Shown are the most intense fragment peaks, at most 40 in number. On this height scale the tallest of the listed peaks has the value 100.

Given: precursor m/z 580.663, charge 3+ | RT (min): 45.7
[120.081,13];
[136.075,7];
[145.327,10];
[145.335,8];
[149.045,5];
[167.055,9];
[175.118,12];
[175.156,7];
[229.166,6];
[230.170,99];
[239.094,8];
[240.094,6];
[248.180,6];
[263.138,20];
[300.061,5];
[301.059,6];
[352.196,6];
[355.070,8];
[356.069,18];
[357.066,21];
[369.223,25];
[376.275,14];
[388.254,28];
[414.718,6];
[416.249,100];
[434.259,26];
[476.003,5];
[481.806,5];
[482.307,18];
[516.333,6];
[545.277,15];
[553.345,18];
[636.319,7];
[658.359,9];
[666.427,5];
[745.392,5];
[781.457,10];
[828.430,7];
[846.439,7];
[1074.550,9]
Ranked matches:
1) (+229.16)-AEDISTIDLAIPPR | near certain
PTMs: a TMT 6/10/11-plex tag on the N-terminus
Theoretical neutral mass: 1738.9668 Da
Matched intensity: 41%
Cleavages seen: 10 of 13
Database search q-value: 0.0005
Protein's organism: Oceanidesulfovibrio marinus
Interpreted peaks:
[120.081,13] = unassigned;
[136.075,7] = unassigned;
[145.327,10] = unassigned;
[145.335,8] = unassigned;
[149.045,5] = unassigned;
[167.055,9] = unassigned;
[175.118,12] = y1;
[175.156,7] = unassigned;
[229.166,6] = unassigned;
[230.170,99] = whole tag;
[239.094,8] = unassigned;
[240.094,6] = unassigned;
[248.180,6] = unassigned;
[263.138,20] = unassigned;
[300.061,5] = unassigned;
[301.059,6] = unassigned;
[352.196,6] = y3-NH3;
[355.070,8] = unassigned;
[356.069,18] = unassigned;
[357.066,21] = unassigned;
[369.223,25] = y3;
[376.275,14] = unassigned;
[388.254,28] = unassigned;
[414.718,6] = unassigned;
[416.249,100] = unassigned;
[434.259,26] = unassigned;
[476.003,5] = unassigned;
[481.806,5] = unassigned;
[482.307,18] = y4;
[516.333,6] = unassigned;
[545.277,15] = b3;
[553.345,18] = y5;
[636.319,7] = unassigned;
[658.359,9] = b4;
[666.427,5] = y6;
[745.392,5] = b5;
[781.457,10] = y7;
[828.430,7] = b6-H2O;
[846.439,7] = b6;
[1074.550,9] = b8

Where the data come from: The sample under study is from Oceanidesulfovibrio marinus. Recorded for this sample: run type: fraction series; strain: CS1; material: cells. Enzyme: trypsin. The instrument in this experiment was Q Exactive Plus; ions were fragmented by HCD.